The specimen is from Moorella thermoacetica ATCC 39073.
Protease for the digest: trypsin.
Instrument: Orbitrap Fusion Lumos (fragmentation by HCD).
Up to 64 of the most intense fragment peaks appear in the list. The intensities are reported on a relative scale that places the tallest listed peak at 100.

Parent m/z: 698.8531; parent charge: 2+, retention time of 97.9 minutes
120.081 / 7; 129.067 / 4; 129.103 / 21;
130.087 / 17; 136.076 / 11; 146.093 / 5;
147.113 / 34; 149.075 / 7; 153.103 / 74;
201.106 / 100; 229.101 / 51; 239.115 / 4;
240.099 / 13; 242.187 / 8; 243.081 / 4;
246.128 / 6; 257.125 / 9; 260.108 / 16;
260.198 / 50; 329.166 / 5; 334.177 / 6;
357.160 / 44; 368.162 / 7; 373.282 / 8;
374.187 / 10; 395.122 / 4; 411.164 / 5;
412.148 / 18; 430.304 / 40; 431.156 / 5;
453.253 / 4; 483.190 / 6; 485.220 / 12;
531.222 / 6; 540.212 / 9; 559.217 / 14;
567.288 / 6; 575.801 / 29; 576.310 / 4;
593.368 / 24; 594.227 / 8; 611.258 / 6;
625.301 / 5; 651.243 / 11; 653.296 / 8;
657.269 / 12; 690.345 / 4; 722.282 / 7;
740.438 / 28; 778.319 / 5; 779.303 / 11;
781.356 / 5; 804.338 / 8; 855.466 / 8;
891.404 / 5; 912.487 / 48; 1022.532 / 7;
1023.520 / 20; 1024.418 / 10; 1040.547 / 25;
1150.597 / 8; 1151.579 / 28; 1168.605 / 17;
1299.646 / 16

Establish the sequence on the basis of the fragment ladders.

Precursor at m/z 698.8531 and 2+, hence neutral mass 1395.692 Da.

y series, read from the C-terminus, starting from water plus a proton (19.018):
y1 147.113: +128.095 = K
y2 260.198: +113.085 = L/I
y3 373.282: +113.084 = L/I
y4 430.304: +57.022 = G
y5 593.368: +163.064 = Y
y6 740.438: +147.070 = F
y7 855.466: +115.028 = D
y8 912.487: +57.021 = G
y9 1040.547: +128.060 = Q
y10 1168.605: +128.058 = Q
y11 1299.646: +131.041 = M
The whole peptide (MH+) lies 97.05 above the last y ion, matching P

b ions in order from the N-terminus, measured from a proton (1.007):
b2 229.101: +228.094 = tentatively D + L/I, or E + V, or M + P, or N + N, order unknown
b3 357.160: +128.059 = Q
b4 485.220: +128.060 = Q
b6 657.269: +172.049 = tentatively D + G, order unknown
b7 804.338: +147.069 = F
b9 1024.418: +220.080 = tentatively G + Y, order unknown
Step from the last b ion to MH+ less water: 354.27 = a gap, left open

With a calculated mass of 1395.686 Da, PMQQGDFYGILK is the matched peptide. Telling L from I takes more than these masses.

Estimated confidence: high
Annotation: 120.081 (imm. F), 129.103 (y1-H2O), 130.087 (y1-NH3), 136.076 (imm. Y), 147.113 (y1), 201.106 (a2), 229.101 (b2), 242.187 (y2-H2O), 257.125 (internal QQ), 260.108 (internal MQ), 260.198 (y2), 329.166 (a3), 334.177 (internal YGI), 357.160 (b3), 368.162 (internal FYG), 373.282 (y3), 430.304 (y4), 483.190 (internal GDFY), 485.220 (b4), 575.801 (y10-H2O(2+)), 593.368 (y5), 657.269 (b6), 690.345 (p-NH3(2+)), 740.438 (y6), 804.338 (b7), 855.466 (y7), 912.487 (y8), 1022.532 (y9-H2O), 1023.520 (y9-NH3), 1024.418 (b9), 1040.547 (y9), 1150.597 (y10-H2O), 1151.579 (y10-NH3), 1168.605 (y10), 1299.646 (y11)